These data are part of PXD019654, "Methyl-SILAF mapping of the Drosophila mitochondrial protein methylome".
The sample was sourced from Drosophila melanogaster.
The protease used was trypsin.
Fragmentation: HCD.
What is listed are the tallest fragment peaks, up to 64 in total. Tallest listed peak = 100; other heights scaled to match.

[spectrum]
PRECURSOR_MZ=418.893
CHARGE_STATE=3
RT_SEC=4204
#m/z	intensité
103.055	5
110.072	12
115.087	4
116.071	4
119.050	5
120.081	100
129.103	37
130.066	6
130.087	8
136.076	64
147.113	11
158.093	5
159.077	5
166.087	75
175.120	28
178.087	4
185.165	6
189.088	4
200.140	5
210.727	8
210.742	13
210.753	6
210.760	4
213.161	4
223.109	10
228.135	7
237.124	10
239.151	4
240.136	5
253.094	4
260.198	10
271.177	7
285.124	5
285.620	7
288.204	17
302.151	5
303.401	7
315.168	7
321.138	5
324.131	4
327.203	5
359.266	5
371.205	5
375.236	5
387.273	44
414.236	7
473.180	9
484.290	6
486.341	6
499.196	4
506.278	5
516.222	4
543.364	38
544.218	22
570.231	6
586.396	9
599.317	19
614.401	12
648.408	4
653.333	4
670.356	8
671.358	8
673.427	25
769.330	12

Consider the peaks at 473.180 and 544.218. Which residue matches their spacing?
Peak-to-peak difference 71.038; matches alanine (A), residue mass 71.037.

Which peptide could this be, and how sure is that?
GYHDAPAGVVLR 99%

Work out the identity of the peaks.
136.076: imm Y; 387.273: y3; 543.364: y5; 175.120: y1; 544.218: b5; 288.204: y2; 614.401: y6; 769.330: b8; 110.072: imm H; 473.180: b4; 228.135: AGV internal; 271.177: y2-NH3; 486.341: y4; 321.138: b6++; 327.203: AGVV internal; 240.136: APA internal; 158.093: y1-NH3; 516.222: a5; 324.131: HDA internal

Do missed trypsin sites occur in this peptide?
It has none.